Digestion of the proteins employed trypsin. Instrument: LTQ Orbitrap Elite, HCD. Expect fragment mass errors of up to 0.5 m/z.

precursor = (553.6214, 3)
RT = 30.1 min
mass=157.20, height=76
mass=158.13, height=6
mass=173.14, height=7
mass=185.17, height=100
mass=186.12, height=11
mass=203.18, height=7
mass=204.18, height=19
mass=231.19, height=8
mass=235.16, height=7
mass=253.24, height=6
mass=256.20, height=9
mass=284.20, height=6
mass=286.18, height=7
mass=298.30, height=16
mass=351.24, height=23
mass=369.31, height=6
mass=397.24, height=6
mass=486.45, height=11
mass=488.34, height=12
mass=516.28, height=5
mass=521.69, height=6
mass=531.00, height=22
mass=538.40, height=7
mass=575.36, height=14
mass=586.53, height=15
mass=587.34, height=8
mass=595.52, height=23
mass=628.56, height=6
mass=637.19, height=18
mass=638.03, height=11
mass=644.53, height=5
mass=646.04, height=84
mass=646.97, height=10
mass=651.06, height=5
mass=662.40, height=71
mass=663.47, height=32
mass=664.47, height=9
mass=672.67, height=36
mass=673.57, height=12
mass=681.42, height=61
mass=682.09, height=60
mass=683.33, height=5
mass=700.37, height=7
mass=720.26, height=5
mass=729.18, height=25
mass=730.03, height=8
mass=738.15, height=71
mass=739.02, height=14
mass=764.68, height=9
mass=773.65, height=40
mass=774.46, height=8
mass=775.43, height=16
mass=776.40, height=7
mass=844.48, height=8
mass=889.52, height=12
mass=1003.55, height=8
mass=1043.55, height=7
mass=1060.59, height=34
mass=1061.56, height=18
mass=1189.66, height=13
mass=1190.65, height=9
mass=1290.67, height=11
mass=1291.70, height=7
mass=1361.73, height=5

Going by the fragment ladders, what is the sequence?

Given a precursor m/z of 553.6214 and a charge of 3+, the neutral mass equals 1657.842 Da.

Starting from water plus a proton (19.018), the y series reads from the C-terminus:
y2 204.18: +185.16 = perhaps A + N, or G + K/Q (order unknown)
y3 351.24: +147.06 = F
y4 488.34: +137.10 = H
y5 575.36: +87.02 = S
y6 662.40: +87.04 = S
y7 775.43: +113.03 = L/I
y8 889.52: +114.09 = N
y9 1003.55: +114.03 = N
y10 1060.59: +57.04 = G
y11 1189.66: +129.07 = E
y12 1290.67: +101.01 = T
y13 1361.73: +71.06 = A
From the last y ion to the whole peptide (MH+): 297.12 = a gap of unknown composition

b ions, from the N-terminus, starting at a proton (1.007):
b2 185.17: +184.16 = perhaps A + L/I, or P + S (order unknown)
b3 298.30: +113.13 = L/I
b4 369.31: +71.01 = A

What the steps support is [gap 184.16]LATEGNNLSSHF[gap 185.16]; they leave the rest open. Any L could be I.

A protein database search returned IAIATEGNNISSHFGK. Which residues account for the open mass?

The gap of 184.16 is IA, calculated 184.121.
The gap of 185.16 is GK, calculated 185.116.
The whole peptide comes to 1657.842 Da, against 1657.842 measured.

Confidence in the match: firm
Fragment annotation: 157.20 = a2 | 185.17 = b2 | 204.18 = y2 | 298.30 = b3 | 351.24 = y3 | 369.31 = b4 | 397.24 = y11(3+) | 488.34 = y4 | 516.28 = y15(3+) | 531.00 = y10(2+) | 575.36 = y5 | 586.53 = b12(2+) or y11-H2O(2+) | 595.52 = y11(2+) | 646.04 = y12(2+) | 662.40 = y6 | 663.47 = y6+i | 681.42 = y13(2+) | 738.15 = y14(2+) | 764.68 = y15-H2O(2+) | 773.65 = y15(2+) | 775.43 = y7 | 776.40 = y7+i | 889.52 = y8 | 1003.55 = y9 | 1043.55 = y10-NH3 | 1060.59 = y10 | 1061.56 = y10+i | 1189.66 = y11 | 1190.65 = y11+i | 1290.67 = y12 | 1361.73 = y13